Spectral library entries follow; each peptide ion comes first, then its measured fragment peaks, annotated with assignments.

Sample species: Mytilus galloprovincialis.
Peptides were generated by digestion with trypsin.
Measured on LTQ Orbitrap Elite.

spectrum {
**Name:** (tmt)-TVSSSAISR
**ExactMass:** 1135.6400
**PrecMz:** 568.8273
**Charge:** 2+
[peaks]
m/z = 110.071 | RelativeIntensity = 2
m/z = 112.087 | RelativeIntensity = 3 | ann = imm. R-NH3
m/z = 132.142 | RelativeIntensity = 3
m/z = 158.093 | RelativeIntensity = 6 | ann = y_1-NH3
m/z = 175.119 | RelativeIntensity = 20 | ann = y_1
m/z = 175.157 | RelativeIntensity = 4
m/z = 188.160 | RelativeIntensity = 5
m/z = 230.170 | RelativeIntensity = 48 | ann = intact tag
m/z = 245.124 | RelativeIntensity = 8 | ann = y_2-NH3
m/z = 251.248 | RelativeIntensity = 74
m/z = 253.242 | RelativeIntensity = 72
m/z = 255.249 | RelativeIntensity = 9
m/z = 257.255 | RelativeIntensity = 84
m/z = 259.262 | RelativeIntensity = 9
m/z = 261.268 | RelativeIntensity = 100
m/z = 262.151 | RelativeIntensity = 4 | ann = y_2
m/z = 273.214 | RelativeIntensity = 3
m/z = 301.208 | RelativeIntensity = 4
m/z = 303.223 | RelativeIntensity = 9 | ann = a_1
m/z = 331.218 | RelativeIntensity = 10 | ann = b_1
m/z = 376.275 | RelativeIntensity = 5
m/z = 382.749 | RelativeIntensity = 2
m/z = 430.286 | RelativeIntensity = 4 | ann = b_2
m/z = 446.066 | RelativeIntensity = 2
m/z = 447.312 | RelativeIntensity = 5
m/z = 461.238 | RelativeIntensity = 6
m/z = 461.580 | RelativeIntensity = 2
m/z = 499.043 | RelativeIntensity = 2
m/z = 533.307 | RelativeIntensity = 5 | ann = y_5
m/z = 552.641 | RelativeIntensity = 2
m/z = 559.342 | RelativeIntensity = 3
m/z = 560.305 | RelativeIntensity = 4
m/z = 563.805 | RelativeIntensity = 4
m/z = 586.341 | RelativeIntensity = 3 | ann = b_4-H2O
m/z = 587.927 | RelativeIntensity = 3
m/z = 596.413 | RelativeIntensity = 3
m/z = 604.352 | RelativeIntensity = 8 | ann = b_4
m/z = 649.745 | RelativeIntensity = 3
m/z = 663.388 | RelativeIntensity = 4 | ann = a_5
m/z = 673.373 | RelativeIntensity = 10 | ann = b_5-H2O
m/z = 680.477 | RelativeIntensity = 3
m/z = 688.366 | RelativeIntensity = 6
m/z = 691.383 | RelativeIntensity = 29 | ann = b_5
m/z = 707.368 | RelativeIntensity = 15 | ann = y_7
m/z = 734.423 | RelativeIntensity = 9 | ann = a_6
m/z = 744.412 | RelativeIntensity = 5 | ann = b_6-H2O
m/z = 762.418 | RelativeIntensity = 35 | ann = b_6
m/z = 806.435 | RelativeIntensity = 21 | ann = y_8
m/z = 875.503 | RelativeIntensity = 6 | ann = b_7
m/z = 903.422 | RelativeIntensity = 4
m/z = 905.511 | RelativeIntensity = 6
m/z = 907.486 | RelativeIntensity = 13
m/z = 916.339 | RelativeIntensity = 4
m/z = 933.975 | RelativeIntensity = 3
m/z = 935.495 | RelativeIntensity = 6
m/z = 961.506 | RelativeIntensity = 10
m/z = 964.510 | RelativeIntensity = 5
m/z = 977.550 | RelativeIntensity = 15
m/z = 978.534 | RelativeIntensity = 28
m/z = 979.522 | RelativeIntensity = 79
m/z = 981.527 | RelativeIntensity = 36
m/z = 983.545 | RelativeIntensity = 3
m/z = 1128.295 | RelativeIntensity = 4
m/z = 1138.234 | RelativeIntensity = 4
}
How sure: almost certain

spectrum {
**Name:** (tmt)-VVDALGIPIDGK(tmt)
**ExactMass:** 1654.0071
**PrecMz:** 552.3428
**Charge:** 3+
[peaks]
m/z = 101.324 | RelativeIntensity = 9
m/z = 102.507 | RelativeIntensity = 11
m/z = 105.873 | RelativeIntensity = 8
m/z = 106.984 | RelativeIntensity = 8
m/z = 108.394 | RelativeIntensity = 9
m/z = 119.402 | RelativeIntensity = 9
m/z = 124.149 | RelativeIntensity = 8
m/z = 132.840 | RelativeIntensity = 8
m/z = 136.255 | RelativeIntensity = 9
m/z = 142.517 | RelativeIntensity = 8
m/z = 144.731 | RelativeIntensity = 12
m/z = 147.282 | RelativeIntensity = 9
m/z = 150.101 | RelativeIntensity = 8
m/z = 155.940 | RelativeIntensity = 12
m/z = 159.054 | RelativeIntensity = 11
m/z = 162.085 | RelativeIntensity = 9
m/z = 169.683 | RelativeIntensity = 12
m/z = 175.334 | RelativeIntensity = 9
m/z = 183.149 | RelativeIntensity = 23
m/z = 192.090 | RelativeIntensity = 9
m/z = 194.886 | RelativeIntensity = 10
m/z = 230.170 | RelativeIntensity = 17 | ann = intact tag
m/z = 249.049 | RelativeIntensity = 11
m/z = 252.293 | RelativeIntensity = 11
m/z = 253.242 | RelativeIntensity = 21
m/z = 255.261 | RelativeIntensity = 23
m/z = 269.803 | RelativeIntensity = 10
m/z = 280.949 | RelativeIntensity = 12
m/z = 326.846 | RelativeIntensity = 10
m/z = 330.142 | RelativeIntensity = 11
m/z = 355.190 | RelativeIntensity = 10
m/z = 375.129 | RelativeIntensity = 14
m/z = 379.126 | RelativeIntensity = 10
m/z = 433.298 | RelativeIntensity = 23 | ann = y_2
m/z = 509.039 | RelativeIntensity = 13
m/z = 520.777 | RelativeIntensity = 12
m/z = 526.952 | RelativeIntensity = 13
m/z = 543.329 | RelativeIntensity = 26 | ann = b_3
m/z = 548.323 | RelativeIntensity = 52 | ann = y_3
m/z = 573.364 | RelativeIntensity = 12
m/z = 574.062 | RelativeIntensity = 12
m/z = 587.408 | RelativeIntensity = 12
m/z = 614.368 | RelativeIntensity = 30 | ann = b_4
m/z = 661.409 | RelativeIntensity = 25 | ann = y_4
m/z = 711.127 | RelativeIntensity = 14
m/z = 727.455 | RelativeIntensity = 26 | ann = b_5
m/z = 758.460 | RelativeIntensity = 25 | ann = y_5
m/z = 784.476 | RelativeIntensity = 100 | ann = b_6
m/z = 800.900 | RelativeIntensity = 13
m/z = 803.173 | RelativeIntensity = 15
m/z = 837.924 | RelativeIntensity = 15
m/z = 897.560 | RelativeIntensity = 16 | ann = b_7
m/z = 897.804 | RelativeIntensity = 19
m/z = 916.871 | RelativeIntensity = 16
m/z = 924.447 | RelativeIntensity = 16
m/z = 1061.306 | RelativeIntensity = 22
m/z = 1147.009 | RelativeIntensity = 16
m/z = 1401.739 | RelativeIntensity = 20
}
How sure: almost certain

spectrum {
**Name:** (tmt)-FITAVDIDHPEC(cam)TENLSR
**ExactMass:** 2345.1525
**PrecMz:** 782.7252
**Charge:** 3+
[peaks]
m/z = 110.071 | RelativeIntensity = 60 | ann = imm. H
m/z = 120.081 | RelativeIntensity = 3 | ann = imm. F
m/z = 175.119 | RelativeIntensity = 7 | ann = y_1
m/z = 199.108 | RelativeIntensity = 4 | ann = int. PE-CO
m/z = 201.123 | RelativeIntensity = 4 | ann = int. LS
m/z = 215.103 | RelativeIntensity = 2 | ann = int. VD
m/z = 225.099 | RelativeIntensity = 5 | ann = int. DH-CO
m/z = 227.103 | RelativeIntensity = 4 | ann = int. PE
m/z = 230.170 | RelativeIntensity = 18 | ann = intact tag
m/z = 251.248 | RelativeIntensity = 21
m/z = 253.094 | RelativeIntensity = 2 | ann = int. DH
m/z = 255.261 | RelativeIntensity = 20
m/z = 257.255 | RelativeIntensity = 17
m/z = 261.269 | RelativeIntensity = 20
m/z = 284.124 | RelativeIntensity = 7
m/z = 349.244 | RelativeIntensity = 6 | ann = a_1
m/z = 376.276 | RelativeIntensity = 5
m/z = 377.239 | RelativeIntensity = 13 | ann = b_1
m/z = 387.134 | RelativeIntensity = 3 | ann = int. PEC(cam)
m/z = 429.091 | RelativeIntensity = 3
m/z = 447.188 | RelativeIntensity = 2
m/z = 462.330 | RelativeIntensity = 3 | ann = a_2
m/z = 489.280 | RelativeIntensity = 7 | ann = y_4
m/z = 490.322 | RelativeIntensity = 15 | ann = b_2
m/z = 560.277 | RelativeIntensity = 3
m/z = 576.393 | RelativeIntensity = 13
m/z = 591.371 | RelativeIntensity = 19 | ann = b_3
m/z = 634.413 | RelativeIntensity = 3 | ann = a_4
m/z = 644.397 | RelativeIntensity = 4 | ann = b_4-H2O
m/z = 662.408 | RelativeIntensity = 33 | ann = b_4
m/z = 675.459 | RelativeIntensity = 9
m/z = 691.852 | RelativeIntensity = 2
m/z = 719.370 | RelativeIntensity = 7 | ann = y_6
m/z = 729.008 | RelativeIntensity = 2
m/z = 747.446 | RelativeIntensity = 3
m/z = 761.475 | RelativeIntensity = 10 | ann = b_5
m/z = 830.493 | RelativeIntensity = 3
m/z = 876.504 | RelativeIntensity = 54 | ann = b_6
m/z = 879.402 | RelativeIntensity = 19 | ann = y_7
m/z = 914.359 | RelativeIntensity = 3
m/z = 989.583 | RelativeIntensity = 3 | ann = b_7
m/z = 991.427 | RelativeIntensity = 4 | ann = y_8-NH3
m/z = 1008.438 | RelativeIntensity = 24 | ann = y_8
m/z = 1061.464 | RelativeIntensity = 2
m/z = 1087.479 | RelativeIntensity = 4 | ann = y_9-H2O
m/z = 1088.472 | RelativeIntensity = 6 | ann = y_9-NH3
m/z = 1104.611 | RelativeIntensity = 44 | ann = b_8
m/z = 1105.499 | RelativeIntensity = 100 | ann = y_9
m/z = 1107.495 | RelativeIntensity = 5
m/z = 1206.181 | RelativeIntensity = 3
m/z = 1241.682 | RelativeIntensity = 2 | ann = b_9
m/z = 1242.561 | RelativeIntensity = 12 | ann = y_10
m/z = 1243.549 | RelativeIntensity = 4
m/z = 1293.812 | RelativeIntensity = 3
m/z = 1296.230 | RelativeIntensity = 3
m/z = 1299.695 | RelativeIntensity = 3
m/z = 1300.613 | RelativeIntensity = 2
m/z = 1357.570 | RelativeIntensity = 5 | ann = y_11
m/z = 1407.741 | RelativeIntensity = 5
m/z = 1414.324 | RelativeIntensity = 3
m/z = 1470.015 | RelativeIntensity = 3
m/z = 1578.427 | RelativeIntensity = 3
m/z = 1666.312 | RelativeIntensity = 3
m/z = 1780.503 | RelativeIntensity = 4
}
How sure: almost certain

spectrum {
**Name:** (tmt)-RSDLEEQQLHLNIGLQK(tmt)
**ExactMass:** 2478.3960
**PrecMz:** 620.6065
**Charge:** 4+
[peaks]
m/z = 101.071 | RelativeIntensity = 5 | ann = imm. Q
m/z = 110.071 | RelativeIntensity = 69 | ann = imm. H
m/z = 120.081 | RelativeIntensity = 10
m/z = 158.092 | RelativeIntensity = 6
m/z = 175.119 | RelativeIntensity = 27
m/z = 188.160 | RelativeIntensity = 6
m/z = 230.170 | RelativeIntensity = 64 | ann = intact tag
m/z = 251.150 | RelativeIntensity = 5
m/z = 251.248 | RelativeIntensity = 91
m/z = 257.255 | RelativeIntensity = 92
m/z = 259.140 | RelativeIntensity = 7
m/z = 259.262 | RelativeIntensity = 7
m/z = 261.268 | RelativeIntensity = 87
m/z = 301.244 | RelativeIntensity = 7
m/z = 317.176 | RelativeIntensity = 17
m/z = 329.239 | RelativeIntensity = 7
m/z = 359.213 | RelativeIntensity = 6
m/z = 376.276 | RelativeIntensity = 28 | ann = y_1
m/z = 409.231 | RelativeIntensity = 5
m/z = 458.281 | RelativeIntensity = 6
m/z = 504.334 | RelativeIntensity = 14 | ann = y_2
m/z = 531.297 | RelativeIntensity = 5
m/z = 571.306 | RelativeIntensity = 5 | ann = b_3-NH3
m/z = 574.412 | RelativeIntensity = 5
m/z = 587.322 | RelativeIntensity = 11
m/z = 608.314 | RelativeIntensity = 12 | ann = b_8^2
m/z = 630.367 | RelativeIntensity = 29
m/z = 664.847 | RelativeIntensity = 5 | ann = b_9^2
m/z = 674.440 | RelativeIntensity = 39 | ann = y_4
m/z = 722.433 | RelativeIntensity = 29
m/z = 777.435 | RelativeIntensity = 37
m/z = 787.520 | RelativeIntensity = 10 | ann = y_5
m/z = 816.540 | RelativeIntensity = 8
m/z = 849.555 | RelativeIntensity = 6
m/z = 866.554 | RelativeIntensity = 7
m/z = 880.467 | RelativeIntensity = 8
m/z = 901.568 | RelativeIntensity = 8 | ann = y_6
m/z = 912.469 | RelativeIntensity = 10
m/z = 913.594 | RelativeIntensity = 14
m/z = 1012.658 | RelativeIntensity = 12
m/z = 1042.531 | RelativeIntensity = 5
m/z = 1064.552 | RelativeIntensity = 5
m/z = 1065.523 | RelativeIntensity = 7
m/z = 1080.538 | RelativeIntensity = 10
m/z = 1081.550 | RelativeIntensity = 30
m/z = 1082.553 | RelativeIntensity = 100
m/z = 1083.691 | RelativeIntensity = 10
m/z = 1084.565 | RelativeIntensity = 47
m/z = 1084.693 | RelativeIntensity = 29
m/z = 1086.582 | RelativeIntensity = 20
m/z = 1087.565 | RelativeIntensity = 16 | ann = b_7
m/z = 1087.704 | RelativeIntensity = 7
m/z = 1168.900 | RelativeIntensity = 6
m/z = 1187.617 | RelativeIntensity = 9 | ann = a_8
m/z = 1203.562 | RelativeIntensity = 5
m/z = 1215.615 | RelativeIntensity = 10 | ann = b_8
m/z = 1239.720 | RelativeIntensity = 5
m/z = 1240.687 | RelativeIntensity = 14
m/z = 1300.704 | RelativeIntensity = 7 | ann = a_9
m/z = 1328.692 | RelativeIntensity = 7 | ann = b_9
m/z = 1453.736 | RelativeIntensity = 5
m/z = 1729.240 | RelativeIntensity = 5
m/z = 1838.630 | RelativeIntensity = 6
m/z = 1931.619 | RelativeIntensity = 8
}
How sure: almost certain

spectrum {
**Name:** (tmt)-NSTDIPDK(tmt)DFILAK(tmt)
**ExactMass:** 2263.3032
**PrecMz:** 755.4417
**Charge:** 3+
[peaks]
m/z = 110.071 | RelativeIntensity = 6
m/z = 120.081 | RelativeIntensity = 3 | ann = imm. F
m/z = 132.142 | RelativeIntensity = 3
m/z = 136.076 | RelativeIntensity = 5
m/z = 187.210 | RelativeIntensity = 3
m/z = 188.160 | RelativeIntensity = 3
m/z = 230.170 | RelativeIntensity = 44 | ann = intact tag
m/z = 251.248 | RelativeIntensity = 100
m/z = 253.241 | RelativeIntensity = 77
m/z = 255.248 | RelativeIntensity = 7
m/z = 257.255 | RelativeIntensity = 69
m/z = 259.767 | RelativeIntensity = 3
m/z = 261.269 | RelativeIntensity = 75
m/z = 344.215 | RelativeIntensity = 6 | ann = b_1
m/z = 345.292 | RelativeIntensity = 4
m/z = 376.275 | RelativeIntensity = 12 | ann = y_1
m/z = 383.043 | RelativeIntensity = 4
m/z = 403.251 | RelativeIntensity = 4 | ann = a_2
m/z = 433.298 | RelativeIntensity = 5
m/z = 447.312 | RelativeIntensity = 10 | ann = y_2
m/z = 491.322 | RelativeIntensity = 3
m/z = 516.242 | RelativeIntensity = 3
m/z = 526.855 | RelativeIntensity = 3
m/z = 560.397 | RelativeIntensity = 11 | ann = y_3
m/z = 575.341 | RelativeIntensity = 4
m/z = 603.285 | RelativeIntensity = 4
m/z = 630.295 | RelativeIntensity = 4 | ann = b_4-NH3
m/z = 647.320 | RelativeIntensity = 60 | ann = b_4
m/z = 673.484 | RelativeIntensity = 7 | ann = y_4
m/z = 684.458 | RelativeIntensity = 4
m/z = 685.375 | RelativeIntensity = 4 | ann = int. PDK(tmt)D
m/z = 737.358 | RelativeIntensity = 3
m/z = 741.666 | RelativeIntensity = 3
m/z = 760.406 | RelativeIntensity = 14 | ann = b_5
m/z = 820.548 | RelativeIntensity = 23 | ann = y_5
m/z = 832.435 | RelativeIntensity = 3 | ann = int. PDK(tmt)DF
m/z = 852.088 | RelativeIntensity = 3
m/z = 854.892 | RelativeIntensity = 3
m/z = 935.574 | RelativeIntensity = 3 | ann = y_6
m/z = 945.522 | RelativeIntensity = 6 | ann = int. PDK(tmt)DFI
m/z = 962.212 | RelativeIntensity = 3
m/z = 972.482 | RelativeIntensity = 9 | ann = b_7
m/z = 1002.798 | RelativeIntensity = 3
m/z = 1061.000 | RelativeIntensity = 3
m/z = 1090.207 | RelativeIntensity = 3
m/z = 1119.669 | RelativeIntensity = 3
m/z = 1165.035 | RelativeIntensity = 3
m/z = 1265.514 | RelativeIntensity = 3
m/z = 1279.573 | RelativeIntensity = 4
m/z = 1289.646 | RelativeIntensity = 8
m/z = 1314.427 | RelativeIntensity = 3
m/z = 1347.786 | RelativeIntensity = 5
m/z = 1348.788 | RelativeIntensity = 16
m/z = 1401.128 | RelativeIntensity = 3
m/z = 1444.204 | RelativeIntensity = 3
m/z = 1458.624 | RelativeIntensity = 5
m/z = 1464.863 | RelativeIntensity = 4
m/z = 1467.633 | RelativeIntensity = 4
m/z = 1504.896 | RelativeIntensity = 10
m/z = 1533.235 | RelativeIntensity = 3
m/z = 1664.940 | RelativeIntensity = 4
m/z = 1778.005 | RelativeIntensity = 5
m/z = 1949.027 | RelativeIntensity = 6
m/z = 1953.029 | RelativeIntensity = 6
}
How sure: almost certain